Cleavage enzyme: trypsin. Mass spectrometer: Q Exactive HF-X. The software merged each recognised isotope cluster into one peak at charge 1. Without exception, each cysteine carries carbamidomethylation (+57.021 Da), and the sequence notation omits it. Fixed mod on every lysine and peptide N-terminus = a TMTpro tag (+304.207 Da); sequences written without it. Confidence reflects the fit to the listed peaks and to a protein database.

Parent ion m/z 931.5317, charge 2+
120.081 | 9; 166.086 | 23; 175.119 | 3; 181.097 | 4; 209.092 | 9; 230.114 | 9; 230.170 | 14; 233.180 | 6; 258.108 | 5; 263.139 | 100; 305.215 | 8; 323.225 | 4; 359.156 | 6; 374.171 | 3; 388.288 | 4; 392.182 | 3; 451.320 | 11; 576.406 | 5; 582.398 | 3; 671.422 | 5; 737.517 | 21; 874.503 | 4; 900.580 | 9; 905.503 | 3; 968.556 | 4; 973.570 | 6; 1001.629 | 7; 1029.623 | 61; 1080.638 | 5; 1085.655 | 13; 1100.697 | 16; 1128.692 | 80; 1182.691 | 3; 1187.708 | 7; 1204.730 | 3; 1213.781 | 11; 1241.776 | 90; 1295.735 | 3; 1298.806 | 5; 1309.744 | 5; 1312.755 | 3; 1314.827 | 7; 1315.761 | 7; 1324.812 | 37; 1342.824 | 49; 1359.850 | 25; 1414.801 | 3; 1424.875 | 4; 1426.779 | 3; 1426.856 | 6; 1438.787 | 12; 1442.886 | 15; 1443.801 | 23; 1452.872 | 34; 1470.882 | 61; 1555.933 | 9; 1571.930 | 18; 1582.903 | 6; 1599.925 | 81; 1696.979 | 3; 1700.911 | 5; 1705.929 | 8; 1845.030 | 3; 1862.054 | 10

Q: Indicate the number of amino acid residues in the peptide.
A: Residue count: 10.

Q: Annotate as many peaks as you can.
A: imm. F = 120.081; y1 = 166.086; int TQ = 230.114; int QE = 258.108; y2 = 263.139; cleaved tag = 305.215; int TQE = 359.156; y3-18 = 374.171; y3 = 392.182; b1 = 737.517; b2 = 900.580; a3 = 1001.629; b3 = 1029.623; a4 = 1100.697; b4 = 1128.692; a5 = 1213.781; b5 = 1241.776; a6 = 1314.827; b6-18 = 1324.812; b6 = 1342.824; a7 = 1442.886; b7-18 = 1452.872; b7 = 1470.882; a8 = 1571.930; b8-17 = 1582.903; b8 = 1599.925; b9 = 1696.979; precursor = 1862.054

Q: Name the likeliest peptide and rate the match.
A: KYEVLTQEPF, near certain

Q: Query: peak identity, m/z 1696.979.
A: Peak at m/z 1696.979, assigned b9: the first 9 residues (KYEVLTQEP), charge 1+.

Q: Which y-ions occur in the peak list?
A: y1, y2 and y3.